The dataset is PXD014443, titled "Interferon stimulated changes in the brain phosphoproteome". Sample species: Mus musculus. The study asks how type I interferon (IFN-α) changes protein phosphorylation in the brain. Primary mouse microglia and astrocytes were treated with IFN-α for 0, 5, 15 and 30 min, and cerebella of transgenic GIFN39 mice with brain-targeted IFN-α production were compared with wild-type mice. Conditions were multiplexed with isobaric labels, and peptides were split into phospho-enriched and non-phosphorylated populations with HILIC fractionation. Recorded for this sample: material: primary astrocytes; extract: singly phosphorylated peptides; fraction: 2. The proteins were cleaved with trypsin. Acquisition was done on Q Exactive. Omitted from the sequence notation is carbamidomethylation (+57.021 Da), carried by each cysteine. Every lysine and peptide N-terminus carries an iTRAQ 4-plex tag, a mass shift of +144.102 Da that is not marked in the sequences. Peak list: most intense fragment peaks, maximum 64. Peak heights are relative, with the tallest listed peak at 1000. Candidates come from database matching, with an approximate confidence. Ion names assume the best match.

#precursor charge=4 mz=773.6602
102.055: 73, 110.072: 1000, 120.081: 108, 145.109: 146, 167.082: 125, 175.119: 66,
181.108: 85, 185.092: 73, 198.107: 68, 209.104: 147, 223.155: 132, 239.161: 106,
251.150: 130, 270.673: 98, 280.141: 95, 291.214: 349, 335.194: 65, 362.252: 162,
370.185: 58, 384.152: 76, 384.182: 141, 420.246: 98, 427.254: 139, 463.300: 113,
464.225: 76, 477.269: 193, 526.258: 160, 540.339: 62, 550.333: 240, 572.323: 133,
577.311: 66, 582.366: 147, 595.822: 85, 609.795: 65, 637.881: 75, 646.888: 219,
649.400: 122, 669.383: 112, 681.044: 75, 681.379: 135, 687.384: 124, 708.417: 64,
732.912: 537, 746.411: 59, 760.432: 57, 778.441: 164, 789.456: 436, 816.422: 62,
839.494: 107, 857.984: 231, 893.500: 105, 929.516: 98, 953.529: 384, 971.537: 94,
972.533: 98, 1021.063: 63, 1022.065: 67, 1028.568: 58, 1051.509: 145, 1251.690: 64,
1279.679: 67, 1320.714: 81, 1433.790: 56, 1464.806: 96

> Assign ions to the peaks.
102.055 → imm. E
110.072 → imm. H
145.109 → intact tag
167.082 → int(PS-H2O)
181.108 → int(AH-CO)
185.092 → int(PS)
209.104 → int(AH)
223.155 → int(HL-CO)
251.150 → int(HL)
270.673 → b4-H3PO4²⁺
280.141 → int(AAH)
291.214 → y1
335.194 → b5-H3PO4²⁺
362.252 → y2
384.182 → b5²⁺
420.246 → b7-H3PO4²⁺
427.254 → b3-H3PO4
463.300 → y3
464.225 → int(PSAAH)
477.269 → b8-H3PO4²⁺
526.258 → b8²⁺
540.339 → b4-H3PO4
550.333 → y4
572.323 → y13³⁺
577.311 → int(PSAAHL)
582.366 → y8²⁺
637.881 → y9-H2O²⁺
646.888 → y9²⁺
649.400 → y5
669.383 → b5-H3PO4
681.044 → y17³⁺
681.379 → y17³⁺ isotope
732.912 → y11²⁺
760.432 → y6-H2O
778.441 → y6
789.456 → y12²⁺
839.494 → b7-H3PO4
857.984 → y13²⁺
893.500 → y14²⁺
953.529 → b8-H3PO4
972.533 → y16²⁺
1021.063 → y17²⁺
1051.509 → b8
1279.679 → b12-H3PO4
1464.806 → y11

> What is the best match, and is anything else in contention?
RGS(+79.97)LELGNPSAAHLGDELKEVSTAK (almost certain)

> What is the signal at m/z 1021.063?
Peak m/z 1021.063 -> y17²⁺: the last 17 residues (PSAAHLGDELKEVSTAK), charge 2+.

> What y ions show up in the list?
y1, y2, y3, y4, y5, y6, y8, y9, y11, y12, y13, y14, y16 and y17.